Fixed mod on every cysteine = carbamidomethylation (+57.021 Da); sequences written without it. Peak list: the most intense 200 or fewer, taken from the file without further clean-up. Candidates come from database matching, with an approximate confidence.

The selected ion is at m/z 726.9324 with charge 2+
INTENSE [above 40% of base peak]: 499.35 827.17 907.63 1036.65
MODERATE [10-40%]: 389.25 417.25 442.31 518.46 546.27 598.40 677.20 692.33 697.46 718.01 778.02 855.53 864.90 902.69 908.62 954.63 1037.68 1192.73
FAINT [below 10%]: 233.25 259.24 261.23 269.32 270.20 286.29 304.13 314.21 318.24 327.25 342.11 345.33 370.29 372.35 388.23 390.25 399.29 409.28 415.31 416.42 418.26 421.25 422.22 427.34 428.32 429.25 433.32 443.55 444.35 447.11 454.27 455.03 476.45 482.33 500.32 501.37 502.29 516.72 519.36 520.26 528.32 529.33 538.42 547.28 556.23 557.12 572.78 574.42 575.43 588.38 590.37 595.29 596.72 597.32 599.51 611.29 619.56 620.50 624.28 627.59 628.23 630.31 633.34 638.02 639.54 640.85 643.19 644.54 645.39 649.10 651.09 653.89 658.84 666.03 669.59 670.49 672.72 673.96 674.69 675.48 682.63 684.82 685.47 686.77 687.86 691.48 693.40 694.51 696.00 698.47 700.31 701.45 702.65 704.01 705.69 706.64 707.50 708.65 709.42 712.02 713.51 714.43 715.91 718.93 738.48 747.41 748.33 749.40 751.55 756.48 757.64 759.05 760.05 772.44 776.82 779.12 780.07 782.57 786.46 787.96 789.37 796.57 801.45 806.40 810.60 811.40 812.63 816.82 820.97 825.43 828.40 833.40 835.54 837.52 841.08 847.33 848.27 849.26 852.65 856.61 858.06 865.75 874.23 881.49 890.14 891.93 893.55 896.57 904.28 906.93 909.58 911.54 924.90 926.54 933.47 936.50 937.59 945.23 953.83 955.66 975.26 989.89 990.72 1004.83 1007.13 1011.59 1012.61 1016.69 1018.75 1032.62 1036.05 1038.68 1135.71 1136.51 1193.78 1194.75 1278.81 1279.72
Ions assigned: [(442.31, "y4"), (499.35, "y5"), (598.40, "y6"), (697.46, "y7"), (810.60, "y8"), (907.63, "y9"), (454.27, "y9++"), (1036.65, "y10"), (1135.71, "y11"), (1192.73, "y12"), (670.49, "y13++"), (261.23, "b2"), (318.24, "b3"), (417.25, "b4"), (546.27, "b5"), (756.48, "b7"), (855.53, "b8"), (954.63, "b9"), (1011.59, "b10"), (1278.81, "b13"), (399.29, "b4-H2O"), (528.32, "b5-H2O"), (233.25, "a2"), (389.25, "a4"), (718.01, "prec-H2O++"), (418.26, "b4 13C"), (500.32, "y5 13C"), (529.33, "b5-H2O 13C"), (547.28, "b5 13C"), (599.51, "y6 13C"), (698.47, "y7 13C"), (757.64, "b7 13C"), (856.61, "b8 13C"), (908.62, "y9 13C"), (955.66, "b9 13C"), (1012.61, "b10 13C"), (1037.68, "y10 13C"), (1136.51, "y11 13C"), (1193.78, "y12 13C"), (1279.72, "b13 13C")]
Best candidate: LFGVEPLVVGPGIR
Posterior probability: 99%
Modifications: none; Share of listed intensity explained: 54%; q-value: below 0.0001; Protein: Type III pantothenate kinase (coaX, A0AAC9QTH8); Measured neutral mass: 1451.850 Da

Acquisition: Species sampled: Eubacterium limosum. Sample conditions: strain: ATCC 8486; material: cells; medium: defined medium with 50 mM proline betaine; treatment: growth substrate proline betaine. Digestion enzyme: trypsin. Instrument of acquisition: Orbitrap Fusion. The fragment scans are low resolution (about ±0.5 m/z).